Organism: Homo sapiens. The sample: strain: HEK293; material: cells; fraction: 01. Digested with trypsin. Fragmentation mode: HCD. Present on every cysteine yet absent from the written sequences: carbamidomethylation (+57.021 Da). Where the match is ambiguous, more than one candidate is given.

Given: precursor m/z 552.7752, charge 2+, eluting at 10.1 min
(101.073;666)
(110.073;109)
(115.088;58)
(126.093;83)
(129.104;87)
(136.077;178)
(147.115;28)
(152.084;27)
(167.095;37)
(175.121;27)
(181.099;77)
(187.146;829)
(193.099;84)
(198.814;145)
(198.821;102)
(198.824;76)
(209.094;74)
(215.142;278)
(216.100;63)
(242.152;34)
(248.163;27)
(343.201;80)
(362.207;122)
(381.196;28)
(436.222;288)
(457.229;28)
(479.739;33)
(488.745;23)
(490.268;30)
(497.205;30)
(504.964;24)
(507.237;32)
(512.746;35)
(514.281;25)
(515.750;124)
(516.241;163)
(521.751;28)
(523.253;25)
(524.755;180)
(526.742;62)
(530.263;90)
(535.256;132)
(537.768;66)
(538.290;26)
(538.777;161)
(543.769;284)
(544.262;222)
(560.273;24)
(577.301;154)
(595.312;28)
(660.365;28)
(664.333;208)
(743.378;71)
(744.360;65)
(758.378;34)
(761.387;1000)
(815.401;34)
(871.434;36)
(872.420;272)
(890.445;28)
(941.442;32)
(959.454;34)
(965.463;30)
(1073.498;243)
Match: TLQPSSQNTK at M+1
Match confidence: probable
Other contenders: none close
Mods: none
Molecular formula: C45H78N14O18
Monoisotopic mass: 1102.5619 Da
Matched intensity: 57%
Bonds covered: 8 of 9
Protein match: Chromatin assembly factor 1 subunit B (CHAF1B, Q13112)
Neutral mass: 1103.536 Da (M+1 peak)
Order not shown by the fragments: T1-L2
Peak assignments: 147.115 -> y1, 248.163 -> y2, 362.207 -> y3, 490.268 -> y4, 577.301 -> y5, 664.333 -> y6, 761.387 -> y7, 381.196 -> y7++, 215.142 -> b2, 343.201 -> b3, 129.104 -> y1-H2O, 560.273 -> y5-NH3, 743.378 -> y7-H2O, 744.360 -> y7-NH3, 871.434 -> y8-H2O, 872.420 -> y8-NH3, 436.222 -> y8-H2O++, 187.146 -> a2, 216.100 -> int SQ, 242.152 -> int LQ, 101.073 -> Imm-Q